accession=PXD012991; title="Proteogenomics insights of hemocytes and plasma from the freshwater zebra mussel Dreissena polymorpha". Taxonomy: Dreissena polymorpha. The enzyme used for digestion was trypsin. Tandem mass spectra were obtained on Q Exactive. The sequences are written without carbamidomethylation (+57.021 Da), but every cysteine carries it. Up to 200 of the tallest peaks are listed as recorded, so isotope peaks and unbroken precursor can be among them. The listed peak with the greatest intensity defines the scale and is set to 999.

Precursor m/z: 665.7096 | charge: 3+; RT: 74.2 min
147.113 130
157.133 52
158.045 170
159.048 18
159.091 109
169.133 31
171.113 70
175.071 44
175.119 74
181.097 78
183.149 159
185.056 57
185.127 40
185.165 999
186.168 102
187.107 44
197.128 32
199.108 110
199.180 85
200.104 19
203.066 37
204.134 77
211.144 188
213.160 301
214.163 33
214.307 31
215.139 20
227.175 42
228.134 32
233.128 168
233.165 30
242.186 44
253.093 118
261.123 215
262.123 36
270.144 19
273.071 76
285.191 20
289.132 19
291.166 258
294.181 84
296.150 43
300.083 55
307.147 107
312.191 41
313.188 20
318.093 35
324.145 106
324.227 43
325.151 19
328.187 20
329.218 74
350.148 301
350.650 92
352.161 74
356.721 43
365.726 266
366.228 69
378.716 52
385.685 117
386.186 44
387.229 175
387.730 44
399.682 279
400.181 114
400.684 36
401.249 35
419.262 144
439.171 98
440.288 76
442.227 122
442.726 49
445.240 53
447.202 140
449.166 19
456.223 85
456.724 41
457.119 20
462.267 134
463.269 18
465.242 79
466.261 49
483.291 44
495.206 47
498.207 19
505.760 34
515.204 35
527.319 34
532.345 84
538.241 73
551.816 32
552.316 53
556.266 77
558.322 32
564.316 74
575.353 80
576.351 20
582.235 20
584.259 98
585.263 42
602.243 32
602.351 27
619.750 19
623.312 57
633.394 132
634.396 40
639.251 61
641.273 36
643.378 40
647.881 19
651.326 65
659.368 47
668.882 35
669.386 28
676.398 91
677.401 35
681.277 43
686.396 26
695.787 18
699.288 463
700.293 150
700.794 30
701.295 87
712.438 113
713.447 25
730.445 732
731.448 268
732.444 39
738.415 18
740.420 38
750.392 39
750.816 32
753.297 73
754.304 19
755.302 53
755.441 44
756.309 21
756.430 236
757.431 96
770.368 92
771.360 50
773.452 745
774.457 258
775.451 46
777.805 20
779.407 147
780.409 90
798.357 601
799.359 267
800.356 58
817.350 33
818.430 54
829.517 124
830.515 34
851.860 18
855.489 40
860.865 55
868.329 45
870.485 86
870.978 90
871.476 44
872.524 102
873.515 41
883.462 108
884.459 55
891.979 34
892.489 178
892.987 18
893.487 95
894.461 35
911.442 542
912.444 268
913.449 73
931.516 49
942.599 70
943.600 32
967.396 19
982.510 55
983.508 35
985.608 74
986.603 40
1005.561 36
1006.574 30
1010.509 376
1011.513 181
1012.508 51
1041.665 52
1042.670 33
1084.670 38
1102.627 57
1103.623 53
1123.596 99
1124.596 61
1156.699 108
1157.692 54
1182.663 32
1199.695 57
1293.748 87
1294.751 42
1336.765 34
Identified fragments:
147.113  y1 +K
204.134  y2 +G
291.166  y3 +S
462.267  y4 +K[+43.0058]
575.353  y5 +I
676.398  y6 +T
773.452  y7 +P
387.229  y7^2
872.524  y8 +V
985.608  y9 +I
1084.670  y10 +V
1199.695  y11 +D
1336.765  y12 +H
668.882  y12^2
891.979  y15^2 +PYW
213.160  b2 +VL
911.442  b7
456.223  b7^2
1010.509  b8 +V
505.760  b8^2
1123.596  b9 +I
187.107  y2-NH3
445.240  y4-NH3
558.322  y5-NH3
755.441  y7-H2O
756.430  y7-NH3
378.716  y7-NH3^2
855.489  y8-NH3
1182.663  y11-NH3
883.462  y15-NH3^2
185.165  a2
982.510  a8
294.181  internal PTI-H2O
312.191  internal PTI
328.187  internal DVI
352.161  internal HDV
439.171  internal WHD
447.202  internal PYW
465.242  internal HDVI
483.291  internal PTIK[+43.0058]
538.241  internal WHDV
584.259  internal PYWH
699.288  internal PYWHD
798.357  internal PYWHDV
159.091  imm. W
186.168  a2 iso1
214.163  b2 iso1
387.730  y7^2 iso1
456.724  b7^2 iso1
463.269  y4 iso1
576.351  y5 iso1
585.263  internal PYWH iso1
669.386  y12^2 iso1
677.401  y6 iso1
700.293  internal PYWHD iso1
701.295  internal PYWHD iso2
757.431  y7-NH3 iso1
774.457  y7 iso1
799.359  internal PYWHDV iso1
800.356  internal PYWHDV iso2
912.444  b7 iso1
913.449  b7 iso2
983.508  a8 iso1
986.603  y9 iso1
1011.513  b8 iso1
1012.508  b8 iso2
1124.596  b9 iso1
Best hit: VLPYWHDVIVPTIK[+43.0058]SGK
Posterior probability: 0.90
Chemical formula: C95H147N23O24 | Calculated mass: 1994.0989 Da | Precursor mass error: +4.0 ppm | Bond coverage: 13 of 16 | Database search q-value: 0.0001 | Species: Dreissena polymorpha | Precursor neutral mass: 1994.107 Da | Order taken from the database: V1-L2, P3-W5